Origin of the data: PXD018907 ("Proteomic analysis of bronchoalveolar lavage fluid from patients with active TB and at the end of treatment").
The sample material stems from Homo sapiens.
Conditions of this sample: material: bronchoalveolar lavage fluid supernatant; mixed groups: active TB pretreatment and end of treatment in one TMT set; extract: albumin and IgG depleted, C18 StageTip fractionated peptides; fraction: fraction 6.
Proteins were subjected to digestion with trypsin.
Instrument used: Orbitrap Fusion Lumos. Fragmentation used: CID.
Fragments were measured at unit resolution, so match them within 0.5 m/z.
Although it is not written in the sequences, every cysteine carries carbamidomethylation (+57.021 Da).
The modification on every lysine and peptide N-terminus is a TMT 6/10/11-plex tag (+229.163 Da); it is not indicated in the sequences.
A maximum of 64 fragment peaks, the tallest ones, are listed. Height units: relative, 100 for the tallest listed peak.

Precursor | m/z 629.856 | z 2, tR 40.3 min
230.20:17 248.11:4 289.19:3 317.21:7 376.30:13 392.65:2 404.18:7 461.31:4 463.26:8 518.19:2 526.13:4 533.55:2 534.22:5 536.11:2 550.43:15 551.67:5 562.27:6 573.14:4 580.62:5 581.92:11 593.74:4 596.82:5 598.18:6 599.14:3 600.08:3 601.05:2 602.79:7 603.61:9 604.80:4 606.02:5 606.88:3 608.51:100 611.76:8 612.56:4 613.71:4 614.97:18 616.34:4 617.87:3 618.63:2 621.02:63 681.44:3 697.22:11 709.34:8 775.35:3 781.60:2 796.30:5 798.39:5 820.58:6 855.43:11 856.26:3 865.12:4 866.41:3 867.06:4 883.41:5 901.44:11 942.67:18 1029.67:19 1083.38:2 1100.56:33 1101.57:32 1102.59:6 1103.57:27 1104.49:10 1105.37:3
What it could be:
1. SSGTFSSK	0.99
PTMs: only the fixed ones | Molecular formula: C49[13C]8H93N11[15N]2O18 | Monoisotopic mass: 1257.6971 Da | Share of listed intensity explained: 31% | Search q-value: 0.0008 | Source protein: Alpha-2-macroglobulin (A2M, P01023) | Position in protein: 1282-1289
Fragment assignments:
* 621.02 = precursor-18^2
* 942.67 = y7
* 550.43 = y3
* 376.30 = y1 or a2
* 697.22 = y4
* 855.43 = y6
* 709.34 = b5
* 463.26 = y2
* 317.21 = b1
* 404.18 = b2
* 562.27 = b4
* 798.39 = y5
* 796.30 = b6
* 883.41 = b7
* 461.31 = b3
* 289.19 = a1
* 856.26 = y6 iso1